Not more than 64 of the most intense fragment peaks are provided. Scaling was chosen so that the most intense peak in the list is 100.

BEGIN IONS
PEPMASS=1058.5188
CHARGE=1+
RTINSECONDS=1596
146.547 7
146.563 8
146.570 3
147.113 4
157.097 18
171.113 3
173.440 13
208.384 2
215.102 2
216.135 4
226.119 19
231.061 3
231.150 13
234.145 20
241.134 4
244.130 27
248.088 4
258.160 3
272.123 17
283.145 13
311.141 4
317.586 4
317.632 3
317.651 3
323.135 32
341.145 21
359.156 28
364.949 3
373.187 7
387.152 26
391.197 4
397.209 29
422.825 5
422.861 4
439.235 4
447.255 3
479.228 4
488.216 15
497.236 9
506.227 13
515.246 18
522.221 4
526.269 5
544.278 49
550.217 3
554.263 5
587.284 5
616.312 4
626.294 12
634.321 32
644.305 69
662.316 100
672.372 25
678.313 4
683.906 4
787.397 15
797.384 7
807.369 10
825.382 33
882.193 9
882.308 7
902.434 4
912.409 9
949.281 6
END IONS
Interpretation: GVDDKFYSK (confidence 99%)
Mods: none
Precursor mass error: +3.3 ppm
Intensity explained: 72%
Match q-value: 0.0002
Protein: Tubulin-folding cofactor B (TBCB, Q99426)
Protein's organism: Homo sapiens
Stretches of unproven order: G1-V2
Fragment annotation: {"y1 +K": 147.113, "y2 +S": 234.145, "y3 +Y": 397.209, "y4 +F": 544.278, "y5 +K": 672.372, "y6 +D": 787.397, "y7 +D": 902.434, "b2 +GV": 157.097, "b3 +D": 272.123, "b4 +D": 387.152, "b5 +K": 515.246, "b6 +F": 662.316, "b7 +Y": 825.382, "b8 +S": 912.409, "y2-H2O": 216.135, "y4-H2O": 526.269, "b5-H2O": 497.236, "b6-H2O": 644.305, "b7-H2O": 807.369, "a3": 244.130, "a4": 359.156, "a6": 634.321, "a7": 797.384, "internal-VD": 215.102, "internal-DD": 231.061, "internal-FY-CO": 283.145, "internal-FY": 311.141, "internal-DKF": 391.197, "internal-KFY": 439.235, "internal-DDKF": 506.227, "internal-DKFY": 554.263}

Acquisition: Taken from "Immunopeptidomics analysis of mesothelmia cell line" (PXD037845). The sample derives from Homo sapiens. Sample preparation did not include digestion with a protease. Instrument | Orbitrap Fusion.